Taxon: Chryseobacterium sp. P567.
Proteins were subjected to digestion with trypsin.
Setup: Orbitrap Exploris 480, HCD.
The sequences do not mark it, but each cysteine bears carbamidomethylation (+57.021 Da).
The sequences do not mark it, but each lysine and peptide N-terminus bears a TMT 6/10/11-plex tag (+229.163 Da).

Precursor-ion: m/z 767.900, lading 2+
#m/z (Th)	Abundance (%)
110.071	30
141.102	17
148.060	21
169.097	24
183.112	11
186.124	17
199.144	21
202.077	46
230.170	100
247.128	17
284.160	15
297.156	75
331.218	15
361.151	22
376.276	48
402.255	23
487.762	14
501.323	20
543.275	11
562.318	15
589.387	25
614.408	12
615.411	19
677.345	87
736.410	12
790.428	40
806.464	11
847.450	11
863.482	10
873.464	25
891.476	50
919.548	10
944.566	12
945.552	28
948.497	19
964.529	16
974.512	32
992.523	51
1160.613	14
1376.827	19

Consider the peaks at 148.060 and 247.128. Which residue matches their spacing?
The spacing of 99.068 matches valine (V), whose residue mass is 99.068.

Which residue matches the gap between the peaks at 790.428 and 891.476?
Gap of 101.048 observed, consistent with residue mass 101.048 for threonine (T).

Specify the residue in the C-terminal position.
E (glutamate).

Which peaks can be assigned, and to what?
y1 (148.06); y2 (247.13); y5 (543.28); b3 (562.32); b4 (677.35); b5 (790.43); b6 (891.48); b7 (992.52); b9 (1160.61); b6-18 (873.46); b7-18 (974.51); a6 (863.48); a7 (964.53); int PAQ (297.16); cleaved tag (230.17)

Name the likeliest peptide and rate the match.
1) GFQDLTTPAQVE 99%

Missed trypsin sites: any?
Missed sites: 0.

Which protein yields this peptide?
BrxA/BrxB family bacilliredoxin (EG352_14525, A0A1Z3W628, Chryseobacterium indologenes), residues 18 to 29; it is shared, with other genes numbering 1.

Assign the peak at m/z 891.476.
m/z 891.476 is due to b6, that is, the first 6 residues (GFQDLT), charge 1+.